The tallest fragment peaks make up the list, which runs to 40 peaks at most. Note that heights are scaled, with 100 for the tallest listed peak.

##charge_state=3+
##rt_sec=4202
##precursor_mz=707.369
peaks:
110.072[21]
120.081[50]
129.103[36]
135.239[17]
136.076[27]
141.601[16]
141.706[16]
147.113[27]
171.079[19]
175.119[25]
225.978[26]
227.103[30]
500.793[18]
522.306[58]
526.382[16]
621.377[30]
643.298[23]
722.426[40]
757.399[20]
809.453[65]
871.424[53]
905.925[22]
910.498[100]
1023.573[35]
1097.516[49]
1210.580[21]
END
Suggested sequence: DKDGNILDPEITSTVSLFR
Confidence: 0.98
Chemical formula: C92H150N24O33
Share of listed intensity explained: 70%
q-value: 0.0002
Residues whose order the peaks leave open: D1-I6, L7-D8, P9-E10, S16-F18
Assignments: 175.119 -> y1, 522.306 -> y4, 621.377 -> y5, 722.426 -> y6, 809.453 -> y7, 910.498 -> y8, 1023.573 -> y9, 643.298 -> b6, 871.424 -> b8, 1097.516 -> b10, 1210.580 -> b11, 227.103 -> b2-17, 171.079 -> b3-18(2+), 120.081 -> immonium F

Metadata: Source organism: Scophthalmus maximus. The sample: material: liver lipid droplets; time: 48 hours post-injection; treatment: PBS injection (control). Protease for the digest: trypsin. The peptide ions were fragmented by HCD; the mass spectrometer was Q Exactive HF.